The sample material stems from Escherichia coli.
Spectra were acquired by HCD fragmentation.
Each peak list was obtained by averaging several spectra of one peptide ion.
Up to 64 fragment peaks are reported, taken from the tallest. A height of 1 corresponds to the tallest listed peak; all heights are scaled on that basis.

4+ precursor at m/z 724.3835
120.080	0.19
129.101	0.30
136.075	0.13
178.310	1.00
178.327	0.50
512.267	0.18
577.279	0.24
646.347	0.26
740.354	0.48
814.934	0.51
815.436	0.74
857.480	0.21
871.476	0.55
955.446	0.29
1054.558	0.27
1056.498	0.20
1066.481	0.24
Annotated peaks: 512.267 (y4), 740.354 (y6), 955.446 (y9), 1056.498 (y10), 577.279 (y11^2), 814.934 (b15^2), 871.476 (b16^2), 129.101 (y1-H2O), 120.080 (imm(F)), 136.075 (imm(Y)), 815.436 (b15^2 M+1)
Candidate peptides:
  IN(deam)AFKPTADRPFVLGLPTGGTPMTTYK (0.60)